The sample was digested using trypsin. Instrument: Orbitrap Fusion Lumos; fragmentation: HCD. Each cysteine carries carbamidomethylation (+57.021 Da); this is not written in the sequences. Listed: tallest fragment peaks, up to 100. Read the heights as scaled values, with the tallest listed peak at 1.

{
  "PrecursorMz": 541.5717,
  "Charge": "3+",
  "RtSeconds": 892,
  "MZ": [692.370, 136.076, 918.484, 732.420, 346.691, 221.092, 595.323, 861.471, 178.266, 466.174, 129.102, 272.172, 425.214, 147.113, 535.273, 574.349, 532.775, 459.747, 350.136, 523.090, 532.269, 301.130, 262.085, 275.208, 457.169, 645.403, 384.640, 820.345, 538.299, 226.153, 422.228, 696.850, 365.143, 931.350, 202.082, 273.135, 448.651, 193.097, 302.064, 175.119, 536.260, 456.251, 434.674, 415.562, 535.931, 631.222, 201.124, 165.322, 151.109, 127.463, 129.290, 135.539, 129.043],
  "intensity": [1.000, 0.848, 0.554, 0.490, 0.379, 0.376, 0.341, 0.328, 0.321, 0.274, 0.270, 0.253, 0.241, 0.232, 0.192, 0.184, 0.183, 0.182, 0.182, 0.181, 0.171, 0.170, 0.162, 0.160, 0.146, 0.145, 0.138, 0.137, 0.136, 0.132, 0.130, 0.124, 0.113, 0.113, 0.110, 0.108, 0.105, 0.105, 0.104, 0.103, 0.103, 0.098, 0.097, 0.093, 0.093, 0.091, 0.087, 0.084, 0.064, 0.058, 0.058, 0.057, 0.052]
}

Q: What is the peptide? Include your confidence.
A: YHGHSM(+15.99)SDPGISYR (very high, 99%)

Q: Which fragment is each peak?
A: y1 = 175.119, y3 = 425.214, y4 = 538.299, y5 = 595.323, y6 = 692.370, y6++ = 346.691, b2 = 301.130, b6++ = 365.143, b8 = 931.350, b8++ = 466.174, b8-H2O++ = 457.169, a2 = 273.135, immonium Y = 136.076

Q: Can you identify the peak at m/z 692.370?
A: Assignment for m/z 692.370: y6, i.e. the last 6 residues (PGISYR), charge 1+.

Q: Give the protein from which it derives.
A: Pyruvate dehydrogenase E1 component subunit alpha, testis-specific form, mitochondrial (Pdha2, P35487), residues 290 to 303.

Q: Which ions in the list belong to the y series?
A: y1, y3, y4, y5 and y6.